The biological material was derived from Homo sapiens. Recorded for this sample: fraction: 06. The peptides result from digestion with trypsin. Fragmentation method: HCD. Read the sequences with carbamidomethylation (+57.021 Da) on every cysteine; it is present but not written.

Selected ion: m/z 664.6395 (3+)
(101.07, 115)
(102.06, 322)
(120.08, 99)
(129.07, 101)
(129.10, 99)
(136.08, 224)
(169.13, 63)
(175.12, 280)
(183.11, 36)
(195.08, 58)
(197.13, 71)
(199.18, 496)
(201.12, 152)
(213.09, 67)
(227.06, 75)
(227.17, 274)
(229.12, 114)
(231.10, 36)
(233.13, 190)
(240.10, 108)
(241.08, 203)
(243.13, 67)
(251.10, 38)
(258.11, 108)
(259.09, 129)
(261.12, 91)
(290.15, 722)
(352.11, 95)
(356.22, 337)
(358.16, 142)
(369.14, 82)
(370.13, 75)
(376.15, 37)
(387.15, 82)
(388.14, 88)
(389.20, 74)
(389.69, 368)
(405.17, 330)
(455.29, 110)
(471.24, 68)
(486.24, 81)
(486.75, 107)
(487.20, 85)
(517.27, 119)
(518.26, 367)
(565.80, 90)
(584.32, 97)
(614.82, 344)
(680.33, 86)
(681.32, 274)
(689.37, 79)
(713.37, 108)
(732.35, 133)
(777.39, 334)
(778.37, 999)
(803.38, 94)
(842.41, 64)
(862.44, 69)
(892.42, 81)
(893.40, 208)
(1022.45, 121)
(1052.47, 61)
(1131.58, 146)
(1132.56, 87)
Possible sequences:
1) IIEVEEEQEDPYLN(+0.98)DR [secure, 99%]
Mods: deamidation on N14; Chemical formula: C85H130N20O35; Cleavages seen: 13 of 15; Species: Homo sapiens; Order not shown by the fragments: Q8-E9
What each peak is: y6 778.37, y2 290.15, a2 199.18, y6 2+ 389.69, y4 518.26, b3 356.22, y3 405.17, imm. E 102.06, y1 175.12, y5 681.32, b2 227.17, imm. Y 136.08, y7 893.40, int(EE-H2O) 241.08, int(PY-CO) 233.13, int(EV-CO) 201.12, int(EVE) 358.16, int(EE) 259.09, imm. Q 101.07, int(EV) 229.12, b4 455.29, int(EQ) 258.11, b6 713.37, int(EQ-H2O) 240.10, b5 584.32, int(PY) 261.12, int(EEE) 388.14, int(EVEE) 487.20, int(EEQ-H2O) 369.14, int(EEQ) 387.15, int(EEE-H2O) 370.13, int(IEVE) 471.24, int(IE) 243.13, int(DP) 213.09, b7 842.41, int(DPY) 376.15, int(EE-CO) 231.10